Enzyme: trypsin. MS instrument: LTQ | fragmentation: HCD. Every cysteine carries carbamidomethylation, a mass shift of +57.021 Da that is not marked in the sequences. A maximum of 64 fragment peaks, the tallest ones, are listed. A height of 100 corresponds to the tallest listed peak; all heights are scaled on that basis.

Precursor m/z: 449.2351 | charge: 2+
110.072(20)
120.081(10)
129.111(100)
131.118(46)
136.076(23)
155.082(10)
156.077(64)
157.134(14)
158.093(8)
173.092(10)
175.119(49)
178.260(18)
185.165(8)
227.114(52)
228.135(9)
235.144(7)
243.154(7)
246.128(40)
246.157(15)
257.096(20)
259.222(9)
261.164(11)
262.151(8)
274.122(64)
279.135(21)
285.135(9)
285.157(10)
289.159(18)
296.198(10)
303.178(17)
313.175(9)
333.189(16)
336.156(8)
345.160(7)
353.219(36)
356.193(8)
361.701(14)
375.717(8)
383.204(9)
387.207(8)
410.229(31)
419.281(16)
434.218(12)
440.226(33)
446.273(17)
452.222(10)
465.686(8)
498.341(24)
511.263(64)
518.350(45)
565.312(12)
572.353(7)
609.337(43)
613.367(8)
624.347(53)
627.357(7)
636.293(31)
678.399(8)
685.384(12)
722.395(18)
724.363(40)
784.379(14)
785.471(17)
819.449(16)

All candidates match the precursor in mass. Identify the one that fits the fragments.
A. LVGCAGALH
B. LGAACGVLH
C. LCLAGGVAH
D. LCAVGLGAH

LCLAGGVAH, listed as C. The b and y ion matches total 2 for A, 2 for B, 9 for C and 6 for D.

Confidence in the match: 0.99
Annotated peaks: 156.077: y1 | 274.122: b2 | 511.263: y6 | 624.347: y7 | 227.114: y2 | 246.128: a2 | 440.226: y5 | 110.072: immonium H | 784.379: y8 | 285.157: internal AGGV | 383.204: y4 | 228.135: internal GVA | 387.207: b3 | 345.160: internal CLA